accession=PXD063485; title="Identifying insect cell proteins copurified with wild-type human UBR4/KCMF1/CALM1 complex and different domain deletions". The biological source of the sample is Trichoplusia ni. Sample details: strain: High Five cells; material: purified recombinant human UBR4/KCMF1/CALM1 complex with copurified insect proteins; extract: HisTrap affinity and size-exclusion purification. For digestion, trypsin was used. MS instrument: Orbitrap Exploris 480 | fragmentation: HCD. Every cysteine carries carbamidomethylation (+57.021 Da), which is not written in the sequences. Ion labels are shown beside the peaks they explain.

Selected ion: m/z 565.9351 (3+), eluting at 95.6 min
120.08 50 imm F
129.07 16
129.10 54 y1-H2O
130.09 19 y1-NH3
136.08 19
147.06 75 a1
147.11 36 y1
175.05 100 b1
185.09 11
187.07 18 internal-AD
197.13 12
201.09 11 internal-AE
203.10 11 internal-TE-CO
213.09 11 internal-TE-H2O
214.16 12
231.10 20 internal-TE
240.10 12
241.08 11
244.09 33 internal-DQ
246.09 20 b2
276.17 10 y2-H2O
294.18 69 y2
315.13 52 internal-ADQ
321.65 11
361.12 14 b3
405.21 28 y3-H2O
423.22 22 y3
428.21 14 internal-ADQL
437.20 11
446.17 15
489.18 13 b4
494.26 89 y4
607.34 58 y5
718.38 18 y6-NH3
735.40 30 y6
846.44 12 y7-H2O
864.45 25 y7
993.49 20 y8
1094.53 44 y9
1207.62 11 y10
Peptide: [+43.0058]-MADQLTEEQIAEFK
Confidence: 0.90
Alternatives: nothing close
PTMs: carbamylation on the N-terminus
Molecular formula: C72H114N18O27S
Mass error: +0.8 ppm
Bond coverage: 13 of 13
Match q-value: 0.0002
Species: Trichoplusia ni
Precursor neutral mass: 1694.783 Da